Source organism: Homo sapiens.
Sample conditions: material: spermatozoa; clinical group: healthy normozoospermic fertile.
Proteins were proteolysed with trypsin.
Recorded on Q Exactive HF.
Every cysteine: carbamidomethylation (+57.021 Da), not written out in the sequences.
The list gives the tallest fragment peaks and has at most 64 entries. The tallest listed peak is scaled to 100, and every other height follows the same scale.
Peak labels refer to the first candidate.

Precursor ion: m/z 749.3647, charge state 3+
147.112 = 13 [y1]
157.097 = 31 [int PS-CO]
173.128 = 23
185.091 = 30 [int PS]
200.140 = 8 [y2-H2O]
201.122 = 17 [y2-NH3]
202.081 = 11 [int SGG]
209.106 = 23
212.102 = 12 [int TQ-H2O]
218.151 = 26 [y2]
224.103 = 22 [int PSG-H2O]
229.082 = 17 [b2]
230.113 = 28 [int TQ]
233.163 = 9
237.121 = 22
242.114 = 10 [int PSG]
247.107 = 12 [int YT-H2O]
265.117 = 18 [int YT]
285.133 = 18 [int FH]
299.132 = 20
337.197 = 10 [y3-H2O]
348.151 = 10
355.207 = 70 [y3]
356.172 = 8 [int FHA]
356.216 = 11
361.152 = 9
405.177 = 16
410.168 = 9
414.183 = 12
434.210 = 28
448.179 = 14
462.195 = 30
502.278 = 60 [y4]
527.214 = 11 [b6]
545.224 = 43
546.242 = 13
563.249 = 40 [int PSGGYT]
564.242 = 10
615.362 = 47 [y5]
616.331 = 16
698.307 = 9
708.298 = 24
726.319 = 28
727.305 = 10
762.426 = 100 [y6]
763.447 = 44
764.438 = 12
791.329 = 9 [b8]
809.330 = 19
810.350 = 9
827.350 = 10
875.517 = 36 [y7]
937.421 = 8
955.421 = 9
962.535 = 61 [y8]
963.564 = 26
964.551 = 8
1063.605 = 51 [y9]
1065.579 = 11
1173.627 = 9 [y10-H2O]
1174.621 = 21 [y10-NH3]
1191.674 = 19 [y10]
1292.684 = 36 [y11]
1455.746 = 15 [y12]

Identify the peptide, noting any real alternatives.
  [Acetyl]-GEPSGGYTYTQTSIFLFHAK (0.99)

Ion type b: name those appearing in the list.
b2, b6 and b8.